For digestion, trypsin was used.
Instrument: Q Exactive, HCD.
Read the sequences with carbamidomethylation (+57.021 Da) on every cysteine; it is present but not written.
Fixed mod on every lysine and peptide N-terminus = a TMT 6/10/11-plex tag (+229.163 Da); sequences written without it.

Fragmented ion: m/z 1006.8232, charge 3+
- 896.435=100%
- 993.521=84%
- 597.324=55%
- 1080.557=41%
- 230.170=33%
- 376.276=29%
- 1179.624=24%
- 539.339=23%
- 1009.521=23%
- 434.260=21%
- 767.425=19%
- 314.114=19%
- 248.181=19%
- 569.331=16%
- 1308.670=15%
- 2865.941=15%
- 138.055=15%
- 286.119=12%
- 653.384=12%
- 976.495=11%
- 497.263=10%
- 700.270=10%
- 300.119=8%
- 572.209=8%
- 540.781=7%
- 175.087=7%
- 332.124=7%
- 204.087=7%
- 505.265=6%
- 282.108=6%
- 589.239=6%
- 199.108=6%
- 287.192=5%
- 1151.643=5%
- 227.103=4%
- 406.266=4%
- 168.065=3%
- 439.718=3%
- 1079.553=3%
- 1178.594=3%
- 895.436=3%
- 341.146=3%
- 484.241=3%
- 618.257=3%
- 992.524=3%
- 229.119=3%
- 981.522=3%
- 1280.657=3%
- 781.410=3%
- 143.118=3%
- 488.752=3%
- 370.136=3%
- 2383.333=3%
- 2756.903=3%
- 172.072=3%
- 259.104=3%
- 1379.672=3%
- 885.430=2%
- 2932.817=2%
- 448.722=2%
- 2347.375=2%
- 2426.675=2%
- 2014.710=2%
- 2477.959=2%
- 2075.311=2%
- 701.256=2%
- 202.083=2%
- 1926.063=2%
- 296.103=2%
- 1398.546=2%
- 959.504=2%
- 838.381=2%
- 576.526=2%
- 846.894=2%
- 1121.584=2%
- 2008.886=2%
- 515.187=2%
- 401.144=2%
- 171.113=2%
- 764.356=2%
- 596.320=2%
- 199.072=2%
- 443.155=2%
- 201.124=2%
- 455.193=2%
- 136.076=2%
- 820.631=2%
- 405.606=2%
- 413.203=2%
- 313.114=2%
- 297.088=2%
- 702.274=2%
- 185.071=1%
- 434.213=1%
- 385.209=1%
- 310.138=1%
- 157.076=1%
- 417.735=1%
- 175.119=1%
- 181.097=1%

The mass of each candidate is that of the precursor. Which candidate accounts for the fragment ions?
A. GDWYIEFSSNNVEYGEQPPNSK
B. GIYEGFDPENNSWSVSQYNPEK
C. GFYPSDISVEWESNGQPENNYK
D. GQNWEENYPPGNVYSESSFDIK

C (GFYPSDISVEWESNGQPENNYK). b and y ions that find a matching peak: 3 for A, 4 for B, 15 for C and 2 for D.

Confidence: 99%
What each peak is: [(896.44, "b6"), (993.52, "y6"), (597.32, "b3"), (230.17, "whole tag"), (376.28, "y1"), (539.34, "y2"), (1009.52, "b7"), (434.26, "b2"), (767.43, "y4"), (569.33, "a3"), (653.38, "y3"), (976.50, "y6-NH3"), (497.26, "y6^2"), (300.12, "internal PSD"), (282.11, "internal PSD-H2O"), (199.11, "internal PE-CO"), (287.19, "b1"), (227.10, "internal PE"), (406.27, "a2"), (1178.59, "y8"), (341.15, "internal PEN"), (229.12, "internal DI"), (981.52, "a7"), (781.41, "b5"), (488.75, "y6-NH3^2"), (172.07, "internal NG"), (259.10, "internal SNG"), (1379.67, "y10"), (202.08, "internal SN"), (1121.58, "y7"), (201.12, "internal IS"), (136.08, "Imm-Y"), (413.20, "internal PSDI")]